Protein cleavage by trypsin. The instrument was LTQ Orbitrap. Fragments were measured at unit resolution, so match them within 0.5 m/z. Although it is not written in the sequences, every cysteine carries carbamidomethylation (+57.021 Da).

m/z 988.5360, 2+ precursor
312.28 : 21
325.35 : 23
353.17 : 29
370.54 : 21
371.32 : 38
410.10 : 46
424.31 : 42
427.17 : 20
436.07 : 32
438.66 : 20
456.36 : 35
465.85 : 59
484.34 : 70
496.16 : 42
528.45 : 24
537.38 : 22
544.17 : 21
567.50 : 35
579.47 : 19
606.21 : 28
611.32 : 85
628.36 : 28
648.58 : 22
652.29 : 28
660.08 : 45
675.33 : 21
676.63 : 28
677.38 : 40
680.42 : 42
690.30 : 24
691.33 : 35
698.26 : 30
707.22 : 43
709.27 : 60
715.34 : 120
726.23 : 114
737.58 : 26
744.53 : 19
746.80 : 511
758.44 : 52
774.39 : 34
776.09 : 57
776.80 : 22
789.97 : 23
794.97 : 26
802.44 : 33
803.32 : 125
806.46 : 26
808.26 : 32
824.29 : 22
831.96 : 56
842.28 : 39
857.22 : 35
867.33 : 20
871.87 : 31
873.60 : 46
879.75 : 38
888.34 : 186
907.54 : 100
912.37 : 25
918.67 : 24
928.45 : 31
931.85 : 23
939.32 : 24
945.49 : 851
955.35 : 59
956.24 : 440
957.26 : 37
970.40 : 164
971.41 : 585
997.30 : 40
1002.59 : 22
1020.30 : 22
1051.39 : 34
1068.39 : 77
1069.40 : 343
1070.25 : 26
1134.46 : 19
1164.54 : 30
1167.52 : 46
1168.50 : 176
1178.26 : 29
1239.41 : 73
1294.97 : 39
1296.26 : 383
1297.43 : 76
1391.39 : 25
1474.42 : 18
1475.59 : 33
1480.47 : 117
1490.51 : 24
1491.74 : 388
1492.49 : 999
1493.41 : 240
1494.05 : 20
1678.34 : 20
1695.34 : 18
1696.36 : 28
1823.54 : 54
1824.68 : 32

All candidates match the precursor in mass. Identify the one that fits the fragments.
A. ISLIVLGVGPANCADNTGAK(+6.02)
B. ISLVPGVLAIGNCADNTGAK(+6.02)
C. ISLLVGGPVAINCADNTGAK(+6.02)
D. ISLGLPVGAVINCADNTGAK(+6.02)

D. Series b and y, matched ions: 15 for A, 14 for B, 19 for C and 28 for D.

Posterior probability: 99%
Fragment annotation:
353.17: b4-18
484.34: b5
496.16: y5
611.32: y6
652.29: a7
680.42: b7
698.26: y14^2
709.27: a8
746.80: y15^2
803.32: y16^2
808.26: b9
824.29: y8-18
842.28: y8
888.34: y18^2
907.54: b10
939.32: y9-17
956.24: y9
957.26: y9 M+1
1002.59: b11-18
1051.39: y10-18
1069.40: y10
1070.25: y10 M+1
1134.46: b12
1168.50: y11
1239.41: y12
1296.26: y13
1297.43: y13 M+1
1475.59: y15-17
1480.47: b15
1492.49: y15
1493.41: y15 M+1